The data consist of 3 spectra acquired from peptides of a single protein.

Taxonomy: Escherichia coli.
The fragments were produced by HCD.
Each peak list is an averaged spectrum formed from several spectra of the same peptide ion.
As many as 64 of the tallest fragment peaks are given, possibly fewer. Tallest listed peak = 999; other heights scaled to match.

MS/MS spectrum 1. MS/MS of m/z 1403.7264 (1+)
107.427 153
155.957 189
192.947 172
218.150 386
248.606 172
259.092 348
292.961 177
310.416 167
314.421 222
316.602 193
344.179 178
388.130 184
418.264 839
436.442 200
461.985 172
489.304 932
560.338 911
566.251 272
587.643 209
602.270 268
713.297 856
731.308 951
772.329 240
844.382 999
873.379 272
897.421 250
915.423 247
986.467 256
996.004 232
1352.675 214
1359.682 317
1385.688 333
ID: TLEEEEIAATVAK
Confidence: 0.99
Assignments: y2 = 218.150; internal EE = 259.092; b3 = 344.179; internal EEE = 388.130; y4 = 418.264; y5 = 489.304; y6 = 560.338; b5 = 602.270; b6-H2O = 713.297; b6 = 731.308; b7 = 844.382; b8-H2O = 897.421; b8 = 915.423; b9 = 986.467; prec-H2O = 1385.688

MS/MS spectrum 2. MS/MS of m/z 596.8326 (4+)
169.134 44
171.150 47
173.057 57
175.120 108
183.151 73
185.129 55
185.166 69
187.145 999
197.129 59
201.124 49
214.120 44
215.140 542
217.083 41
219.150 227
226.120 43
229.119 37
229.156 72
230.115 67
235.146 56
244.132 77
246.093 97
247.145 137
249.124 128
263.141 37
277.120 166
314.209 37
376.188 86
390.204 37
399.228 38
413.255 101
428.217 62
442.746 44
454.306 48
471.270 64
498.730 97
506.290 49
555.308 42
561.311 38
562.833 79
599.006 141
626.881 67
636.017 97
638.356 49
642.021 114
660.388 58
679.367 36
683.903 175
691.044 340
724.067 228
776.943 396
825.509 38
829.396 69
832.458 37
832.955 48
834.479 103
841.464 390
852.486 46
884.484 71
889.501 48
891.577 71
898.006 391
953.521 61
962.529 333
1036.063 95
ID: TLVFELEWNKLADRVVPQAR
Confidence: 0.99
Assignments: y1 = 175.120; internal LA = 185.129; a2 = 187.145; b2-H2O = 197.129; b2 = 215.140; internal VF-CO = 219.150; internal PQ = 226.120; internal VF = 247.145; internal FE-CO = 249.124; internal FE = 277.120; b3 = 314.209; internal VFE = 376.188; internal FEL = 390.204; y7++ = 413.255; y4 = 471.270; y9++ = 506.290; y14+++ = 561.311; y10++ = 562.833; y15+++ = 599.006; y11++ = 626.881; y16+++ = 642.021; y12++ = 683.903; y17+++ = 691.044; y18+++ = 724.067; y13++ = 776.943; y7 = 825.509; y14-NH3++ = 832.955; y14++ = 841.464; y15-NH3++ = 889.501; y15++ = 898.006; y16-H2O++ = 953.521; y16++ = 962.529; y17++ = 1036.063

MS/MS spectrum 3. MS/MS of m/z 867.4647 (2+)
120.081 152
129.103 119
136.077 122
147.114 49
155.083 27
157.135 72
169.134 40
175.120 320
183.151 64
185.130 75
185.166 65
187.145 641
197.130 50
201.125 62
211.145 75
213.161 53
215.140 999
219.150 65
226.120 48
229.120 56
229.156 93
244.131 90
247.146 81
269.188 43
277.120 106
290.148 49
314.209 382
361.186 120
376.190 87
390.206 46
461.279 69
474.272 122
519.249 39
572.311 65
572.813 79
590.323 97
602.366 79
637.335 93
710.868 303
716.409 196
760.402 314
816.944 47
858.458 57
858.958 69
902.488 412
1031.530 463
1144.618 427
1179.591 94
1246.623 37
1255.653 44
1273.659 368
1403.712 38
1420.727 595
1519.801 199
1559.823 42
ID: TLVFELEWNKLADR
Confidence: 0.99
Assignments: Imm-F = 120.081; internal LA-CO = 157.135; y1 = 175.120; internal LA = 185.130; internal LV-CO = 185.166; a2 = 187.145; b2-H2O = 197.130; internal LV = 213.161; b2 = 215.140; internal VF-CO = 219.150; internal VF = 247.146; internal FE = 277.120; y2 = 290.148; b3 = 314.209; y3 = 361.186; internal VFE = 376.190; internal FEL = 390.206; b4 = 461.279; y4 = 474.272; internal FELE = 519.249; b5-H2O = 572.311; y9++ = 572.813; b5 = 590.323; y5 = 602.366; y10++ = 637.335; y11++ = 710.868; y6 = 716.409; y12++ = 760.402; y13++ = 816.944; prec-H2O++ = 858.458; prec-NH3++ = 858.958; y7 = 902.488; y8 = 1031.530; y9 = 1144.618; y10-H2O = 1255.653; y10 = 1273.659; y11-NH3 = 1403.712; y11 = 1420.727; y12 = 1519.801; b13 = 1559.823

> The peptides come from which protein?
Phenylalanine--tRNA ligase beta subunit (pheT, P07395).

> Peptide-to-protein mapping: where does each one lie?
TLVFELEWNKLADR (679-692), TLVFELEWNKLADRVVPQAR (679-698), TLEEEEIAATVAK (768-780).

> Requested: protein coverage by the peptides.
That is 33 of 795 residues, so 4%.